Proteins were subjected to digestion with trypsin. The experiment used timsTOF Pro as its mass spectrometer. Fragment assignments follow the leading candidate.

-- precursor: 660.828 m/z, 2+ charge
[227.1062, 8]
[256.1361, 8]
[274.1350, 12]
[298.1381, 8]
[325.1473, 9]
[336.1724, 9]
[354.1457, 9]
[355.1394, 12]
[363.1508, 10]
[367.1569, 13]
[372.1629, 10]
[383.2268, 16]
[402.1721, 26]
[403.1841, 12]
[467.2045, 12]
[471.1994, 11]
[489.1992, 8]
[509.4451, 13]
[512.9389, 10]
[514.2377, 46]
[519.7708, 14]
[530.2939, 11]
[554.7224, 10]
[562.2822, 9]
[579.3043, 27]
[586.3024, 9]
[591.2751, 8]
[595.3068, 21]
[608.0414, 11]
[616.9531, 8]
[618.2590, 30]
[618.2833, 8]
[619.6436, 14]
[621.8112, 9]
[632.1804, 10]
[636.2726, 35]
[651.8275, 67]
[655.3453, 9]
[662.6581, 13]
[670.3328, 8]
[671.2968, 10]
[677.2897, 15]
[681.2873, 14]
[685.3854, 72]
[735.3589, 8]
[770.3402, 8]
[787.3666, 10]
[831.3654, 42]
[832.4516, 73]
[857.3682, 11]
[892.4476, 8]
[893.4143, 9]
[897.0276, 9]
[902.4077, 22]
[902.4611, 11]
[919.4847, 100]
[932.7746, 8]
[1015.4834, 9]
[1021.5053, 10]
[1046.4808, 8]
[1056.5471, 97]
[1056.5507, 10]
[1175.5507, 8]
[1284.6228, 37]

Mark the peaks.
y6 685.3854; y7 +F 832.4516; y8 +S 919.4847; y9 +H 1056.5471; y10++ +T 579.3043; b3 +YTH 402.1721; b4 +S 489.1992; b5 +F 636.2726; b8++ +PEA 467.2045; b9 +L 1046.4808; y8-NH3 902.4611; y9-H2O++ 519.7708; b4-H2O 471.1994; b5-H2O 618.2590; precursor-H2O++ 651.8275; int(PEA) 298.1381; int(HSF) 372.1629

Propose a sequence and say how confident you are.
YTHSFPEALQK
Reliability: high, 99%

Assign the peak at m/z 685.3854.
Peak m/z 685.3854 -> y6: the last 6 residues (PEALQK), charge 1+.

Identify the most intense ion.
m/z 919.4847 is y8: the last 8 residues (SFPEALQK), charge 1+.

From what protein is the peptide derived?
NAD kinase 2, mitochondrial (NADK2, A0A3Q1LR42), residues 289 to 299.